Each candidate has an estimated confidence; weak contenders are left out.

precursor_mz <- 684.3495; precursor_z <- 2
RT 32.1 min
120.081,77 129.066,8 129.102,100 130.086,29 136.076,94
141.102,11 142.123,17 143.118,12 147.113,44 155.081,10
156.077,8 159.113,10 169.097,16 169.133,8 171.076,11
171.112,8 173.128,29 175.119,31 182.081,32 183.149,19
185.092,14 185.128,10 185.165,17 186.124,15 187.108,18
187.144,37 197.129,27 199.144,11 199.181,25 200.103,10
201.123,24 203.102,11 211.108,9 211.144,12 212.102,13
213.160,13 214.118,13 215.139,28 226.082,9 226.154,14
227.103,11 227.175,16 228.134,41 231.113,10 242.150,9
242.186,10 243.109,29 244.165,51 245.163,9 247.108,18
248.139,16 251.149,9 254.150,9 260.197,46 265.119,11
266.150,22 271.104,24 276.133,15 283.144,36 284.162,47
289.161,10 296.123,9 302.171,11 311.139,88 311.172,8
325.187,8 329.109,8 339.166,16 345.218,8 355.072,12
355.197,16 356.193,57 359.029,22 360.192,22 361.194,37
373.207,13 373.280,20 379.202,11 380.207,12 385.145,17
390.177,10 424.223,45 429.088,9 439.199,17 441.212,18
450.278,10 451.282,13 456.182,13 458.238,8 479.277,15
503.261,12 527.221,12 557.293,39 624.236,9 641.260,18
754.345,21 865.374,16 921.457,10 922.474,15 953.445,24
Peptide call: ITSLAQLNAANHD (prob. 90%)
Modifications: none
Error: +0.3 ppm
Explained intensity: 15%
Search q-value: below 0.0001
Measured neutral mass: 1366.684 Da
Peptide ends: one end was not made by the enzyme
Residues whose order the peaks leave open: I1-T2, A5-Q6, H12-D13
Marked peaks: 187.144 = a2+, 197.129 = b2-H2O+, 215.139 = b2+, 271.104 = y2+, 284.162 = b3-H2O+, 302.171 = b3+, 385.145 = y3+, 456.182 = y4+, 527.221 = y5+, 624.236 = y6-NH3+, 641.260 = y6+, 754.345 = y7+, 865.374 = y8-NH3+, 953.445 = y9+

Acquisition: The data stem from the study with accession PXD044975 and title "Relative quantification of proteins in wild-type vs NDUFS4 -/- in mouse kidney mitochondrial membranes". Source species: Mus musculus. Recorded for this sample: material: kidney mitochondrial membranes; genotype: wild type; health: healthy; time: age 4-5 weeks. Proteins were proteolysed with trypsin. Instrument: Q Exactive HF (fragmentation by HCD).